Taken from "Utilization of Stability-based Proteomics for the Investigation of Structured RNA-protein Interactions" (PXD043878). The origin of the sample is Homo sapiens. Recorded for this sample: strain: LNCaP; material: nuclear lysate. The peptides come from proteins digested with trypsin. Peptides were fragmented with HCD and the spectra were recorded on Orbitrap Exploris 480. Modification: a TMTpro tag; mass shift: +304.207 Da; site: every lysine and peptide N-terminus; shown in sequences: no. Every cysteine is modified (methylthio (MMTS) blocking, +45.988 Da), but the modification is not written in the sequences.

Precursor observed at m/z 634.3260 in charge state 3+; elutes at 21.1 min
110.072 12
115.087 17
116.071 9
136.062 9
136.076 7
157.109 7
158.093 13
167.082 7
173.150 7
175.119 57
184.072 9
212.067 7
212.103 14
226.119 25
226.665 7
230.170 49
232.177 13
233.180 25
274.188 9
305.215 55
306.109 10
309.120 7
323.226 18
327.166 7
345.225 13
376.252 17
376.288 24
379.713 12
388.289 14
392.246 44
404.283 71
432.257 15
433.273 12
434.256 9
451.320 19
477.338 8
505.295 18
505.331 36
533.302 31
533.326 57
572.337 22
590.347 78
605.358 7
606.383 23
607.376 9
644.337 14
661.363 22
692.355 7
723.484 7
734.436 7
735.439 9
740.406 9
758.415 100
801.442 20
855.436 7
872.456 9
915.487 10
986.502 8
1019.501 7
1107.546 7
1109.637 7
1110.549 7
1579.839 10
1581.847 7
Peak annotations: y1-H2O = 157.109, y1-NH3 = 158.093, y1 = 175.119, internal PN = 212.103, internal PQ = 226.119, y2 = 274.188, tag ion = 305.215, internal PQT = 327.166, y3 = 345.225, a1 = 376.288, y7^2 = 379.713, b1 = 404.283, y4 = 432.257, a2 = 505.331, y5 = 533.302, b2 = 533.326, b3-H2O = 572.337, b3 = 590.347, y6-NH3 = 644.337, y6 = 661.363, y7-H2O = 740.406, y7 = 758.415, b5 = 801.442, y8-NH3 = 855.436, y8 = 872.456, b6 = 915.487, y9 = 986.502
Best candidate: VEGPNNNNPQTSAVR (firm, 99%)
Mods: only the fixed ones | Molecular formula: C72[13C]7H130N24[15N]2O28 | Monoisotopic mass: 1899.9723 Da | Error: -8.5 ppm | Intensity explained: 61% | Bond coverage: 13 of 14 | Protein match: General transcription factor II-I (GTF2I, P78347) | Taxon: Homo sapiens | Specificity: one end was not made by the enzyme